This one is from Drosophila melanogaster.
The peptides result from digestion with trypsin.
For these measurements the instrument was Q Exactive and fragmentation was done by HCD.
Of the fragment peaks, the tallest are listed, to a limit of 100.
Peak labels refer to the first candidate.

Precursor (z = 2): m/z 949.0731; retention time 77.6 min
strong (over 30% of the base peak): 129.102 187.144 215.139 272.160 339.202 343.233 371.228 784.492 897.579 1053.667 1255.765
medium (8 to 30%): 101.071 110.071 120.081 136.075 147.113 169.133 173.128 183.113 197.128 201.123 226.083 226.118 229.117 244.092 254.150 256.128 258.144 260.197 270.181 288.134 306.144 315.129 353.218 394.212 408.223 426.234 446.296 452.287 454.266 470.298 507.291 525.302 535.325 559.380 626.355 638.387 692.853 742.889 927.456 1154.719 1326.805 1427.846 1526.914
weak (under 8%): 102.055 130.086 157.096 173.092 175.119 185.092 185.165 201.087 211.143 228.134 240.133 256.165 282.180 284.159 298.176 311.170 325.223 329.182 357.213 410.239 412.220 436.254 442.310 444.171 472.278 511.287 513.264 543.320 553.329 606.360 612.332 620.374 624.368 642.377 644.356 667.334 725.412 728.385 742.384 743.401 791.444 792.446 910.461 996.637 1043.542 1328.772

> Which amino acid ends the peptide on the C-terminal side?
Lysine (K)

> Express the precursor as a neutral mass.
First m/z − 1.00728, then × 2: 1896.132 Da.

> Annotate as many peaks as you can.
147.113 -> y1; 260.197 -> y2; 446.296 -> y4; 559.380 -> y5; 784.492 -> y7; 897.579 -> y8; 996.637 -> y9; 1053.667 -> y10; 1154.719 -> y11; 1255.765 -> y12; 1326.805 -> y13; 1427.846 -> y14; 1526.914 -> y15; 215.139 -> b2; 272.160 -> b3; 371.228 -> b4; 470.298 -> b5; 642.377 -> b7; 129.102 -> y1-H2O; 130.086 -> y1-NH3; 197.128 -> b2-H2O; 254.150 -> b3-H2O; 353.218 -> b4-H2O; 452.287 -> b5-H2O; 553.329 -> b6-H2O; 624.368 -> b7-H2O; 725.412 -> b8-H2O; 187.144 -> a2; 343.233 -> a4; 157.096 -> internal-GV; 173.092 -> internal-TA; 173.128 -> internal-VT-CO; 183.113 -> internal-VT-H2O; 201.123 -> internal-VT; 211.143 -> internal-LP; 226.118 -> internal-PQ; 240.133 -> internal-TGV-H2O; 256.165 -> internal-GVV; 258.144 -> internal-TGV; 270.181 -> internal-LGV; 311.170 -> internal-QLS-H2O; 329.182 -> internal-QLS; 339.202 -> internal-LPQ; 357.213 -> internal-GVVT; 426.234 -> internal-PQLS; 525.302 -> internal-PQLSV; 638.387 -> internal-PQLSVI; 101.071 -> Imm-Q

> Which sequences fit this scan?
TLGVVTATTGVLPQLSVIK
Reliability: near certain, 99%

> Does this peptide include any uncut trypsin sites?
No.

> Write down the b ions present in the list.
b2, b3, b4, b5 and b7.

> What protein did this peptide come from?
DNA replication licensing factor Mcm2 (Mcm2, P49735), residues 293 to 311.